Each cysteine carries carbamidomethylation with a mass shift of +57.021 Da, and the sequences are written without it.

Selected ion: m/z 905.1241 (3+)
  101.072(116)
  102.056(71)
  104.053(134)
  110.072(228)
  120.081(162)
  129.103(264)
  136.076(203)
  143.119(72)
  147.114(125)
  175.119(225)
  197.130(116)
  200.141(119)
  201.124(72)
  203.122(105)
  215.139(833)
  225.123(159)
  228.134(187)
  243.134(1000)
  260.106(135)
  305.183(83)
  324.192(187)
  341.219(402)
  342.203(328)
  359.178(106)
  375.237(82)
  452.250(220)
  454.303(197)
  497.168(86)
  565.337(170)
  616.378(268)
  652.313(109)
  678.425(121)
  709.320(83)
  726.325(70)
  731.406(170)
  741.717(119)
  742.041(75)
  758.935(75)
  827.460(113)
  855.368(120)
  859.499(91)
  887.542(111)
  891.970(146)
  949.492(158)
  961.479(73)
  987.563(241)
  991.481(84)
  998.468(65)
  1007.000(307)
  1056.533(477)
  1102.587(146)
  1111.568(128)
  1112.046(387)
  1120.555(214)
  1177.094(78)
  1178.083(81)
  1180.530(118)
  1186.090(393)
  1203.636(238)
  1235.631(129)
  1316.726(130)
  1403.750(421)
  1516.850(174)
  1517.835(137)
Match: ELVMQVDDEHLSLTDQKDQLSLR with an M+1 precursor
Est. probability: 0.90
Modifications: none | Share of listed intensity explained: 70% | Bonds covered: 19 of 22 | Protein match: Cingulin-like protein 1 (CGNL1, Q0VF96) | Protein's organism: Homo sapiens | Residues the ladder does not order: E1-L2, Q19-L20, S21-L22
Fragment ions: Q immonium = 101.07, a1 = 102.06, M immonium = 104.05, H immonium = 110.07, y1 = 175.12, internal QV-CO = 200.14, internal LS = 201.12, a2 = 215.14, b2-H2O = 225.12, internal QV = 228.13, b2 = 243.13, internal MQ = 260.11, b3-H2O = 324.19, b3 = 342.20, internal VMQ = 359.18, y3 = 375.24, y5 = 616.38, y6 = 731.41, y14^2 = 827.46, y7 = 859.50, y15^2 = 891.97, y16^2 = 949.49, y8 = 987.56, b17^2 = 991.48, y17^2 = 1007.00, y18^2 = 1056.53, y9 = 1102.59, y19-H2O^2 = 1111.57, y19-NH3^2 = 1112.05, y19^2 = 1120.56, y20^2 = 1186.09, y10 = 1203.64, y21^2 = 1235.63, y11 = 1316.73, y12 = 1403.75, y13 = 1516.85

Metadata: Biological source: Homo sapiens. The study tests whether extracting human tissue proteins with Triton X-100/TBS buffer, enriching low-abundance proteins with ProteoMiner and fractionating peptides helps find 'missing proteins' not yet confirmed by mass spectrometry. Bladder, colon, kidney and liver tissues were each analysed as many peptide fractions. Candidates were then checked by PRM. Recorded for this sample: material: liver tissue; method: LC-MS/MS, Q Exactive HF. Protein cleavage by trypsin. Fragmentation | HCD.